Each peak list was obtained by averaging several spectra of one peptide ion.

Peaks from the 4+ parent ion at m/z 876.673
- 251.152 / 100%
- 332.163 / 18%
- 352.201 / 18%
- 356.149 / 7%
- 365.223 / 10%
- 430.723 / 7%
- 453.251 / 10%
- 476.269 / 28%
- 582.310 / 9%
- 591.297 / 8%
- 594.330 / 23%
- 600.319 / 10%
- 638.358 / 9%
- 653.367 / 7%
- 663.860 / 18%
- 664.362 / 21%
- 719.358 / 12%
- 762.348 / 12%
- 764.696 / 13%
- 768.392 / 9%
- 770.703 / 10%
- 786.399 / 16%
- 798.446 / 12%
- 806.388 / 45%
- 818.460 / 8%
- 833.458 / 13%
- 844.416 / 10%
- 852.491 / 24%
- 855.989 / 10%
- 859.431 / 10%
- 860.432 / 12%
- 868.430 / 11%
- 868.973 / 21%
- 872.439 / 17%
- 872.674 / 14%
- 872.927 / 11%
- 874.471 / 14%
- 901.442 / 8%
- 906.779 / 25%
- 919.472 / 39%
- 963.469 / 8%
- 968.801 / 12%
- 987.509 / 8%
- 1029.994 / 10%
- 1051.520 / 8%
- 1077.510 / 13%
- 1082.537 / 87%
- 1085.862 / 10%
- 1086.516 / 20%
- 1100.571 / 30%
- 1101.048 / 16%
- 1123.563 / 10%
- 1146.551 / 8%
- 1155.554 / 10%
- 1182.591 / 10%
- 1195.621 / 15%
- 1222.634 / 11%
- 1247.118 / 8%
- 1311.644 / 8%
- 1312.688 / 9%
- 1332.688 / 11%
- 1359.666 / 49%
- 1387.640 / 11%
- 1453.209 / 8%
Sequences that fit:
1. LHTTFWPEEYPEIRDAADHIYLSQDLGMR	0.99
Modified residues: none | Elemental formula: C158H231N41O48S | Intensity explained: 52% | Protein match: Alpha-D-glucose 1-phosphate phosphatase YihX (yihX, P0A8Y3) | Residues: 112-140 | Organism: Escherichia coli | Residues the ladder does not order: L1-H2, P7-E12, I13-D18, L26-R29
Marked peaks: 251.152 = b2; 352.201 = b3; 356.149 = PEE internal; 453.251 = b4; 476.269 = y4; 582.310 = b5-H2O; 591.297 = y5; 600.319 = b5; 719.358 = y6; 768.392 = b6-H2O; 786.399 = b6; 806.388 = y7; 906.779 = y23^3+; 919.472 = y8; 968.801 = y24^3+; 987.509 = y17^2+; 1051.520 = y26^3+; 1077.510 = b18-H2O^2+; 1082.537 = y9; 1086.516 = b18^2+; 1195.621 = y10; 1332.688 = y11; 1359.666 = y23^2+

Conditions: The sample originates from Escherichia coli. Acquired with HCD fragmentation.